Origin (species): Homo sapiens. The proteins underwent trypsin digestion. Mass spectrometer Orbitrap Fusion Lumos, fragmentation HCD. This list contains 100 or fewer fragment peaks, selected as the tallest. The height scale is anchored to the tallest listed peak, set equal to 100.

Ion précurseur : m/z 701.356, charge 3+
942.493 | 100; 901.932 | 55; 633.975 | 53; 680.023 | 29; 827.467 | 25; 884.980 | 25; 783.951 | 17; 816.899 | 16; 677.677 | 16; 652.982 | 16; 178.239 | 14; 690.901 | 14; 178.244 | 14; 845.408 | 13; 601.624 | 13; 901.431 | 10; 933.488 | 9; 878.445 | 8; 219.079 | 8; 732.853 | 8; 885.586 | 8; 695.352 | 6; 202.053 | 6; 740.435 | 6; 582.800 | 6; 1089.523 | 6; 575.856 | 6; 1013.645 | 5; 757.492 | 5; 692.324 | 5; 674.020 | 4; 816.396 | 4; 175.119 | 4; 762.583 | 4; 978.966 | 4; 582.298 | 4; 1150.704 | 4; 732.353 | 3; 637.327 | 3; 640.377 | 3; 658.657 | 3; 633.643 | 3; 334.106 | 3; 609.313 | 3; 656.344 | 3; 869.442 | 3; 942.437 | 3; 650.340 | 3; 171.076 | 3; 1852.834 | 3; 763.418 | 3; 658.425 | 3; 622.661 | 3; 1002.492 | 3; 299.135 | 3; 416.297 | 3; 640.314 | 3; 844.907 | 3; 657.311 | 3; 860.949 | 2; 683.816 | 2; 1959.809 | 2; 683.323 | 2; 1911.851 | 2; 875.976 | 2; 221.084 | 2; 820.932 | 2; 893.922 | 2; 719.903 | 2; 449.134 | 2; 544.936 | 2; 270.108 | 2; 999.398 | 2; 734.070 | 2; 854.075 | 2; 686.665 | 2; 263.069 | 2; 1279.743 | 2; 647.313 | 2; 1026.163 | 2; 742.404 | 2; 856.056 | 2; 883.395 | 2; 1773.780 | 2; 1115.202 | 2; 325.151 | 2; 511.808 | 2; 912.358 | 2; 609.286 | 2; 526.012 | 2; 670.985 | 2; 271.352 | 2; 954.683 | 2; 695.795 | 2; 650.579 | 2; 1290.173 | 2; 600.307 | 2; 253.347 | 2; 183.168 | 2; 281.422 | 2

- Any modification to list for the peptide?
  Yes - oxidation on M2.

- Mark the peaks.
  416.297 = y3; 658.425 = y5; 757.492 = y6; 885.586 = y7; 1013.645 = y8; 1150.704 = y9; 575.856 = y9^2; 1279.743 = y10; 640.377 = y10^2; 690.901 = y11^2; 740.435 = y12^2; 783.951 = y13^2; 827.467 = y14^2; 884.980 = y15^2; 942.493 = y16^2; 677.677 = y17^3; 219.079 = b2; 334.106 = b3; 449.134 = b4; 875.976 = y15-H2O^2; 933.488 = y16-H2O^2; 270.108 = b3-CH4SO; 680.023 = prec-CH4SO^3; 695.352 = prec-H2O^3

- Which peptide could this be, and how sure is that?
  AM(ox)DDSSVTEHQKVELLRK, 99%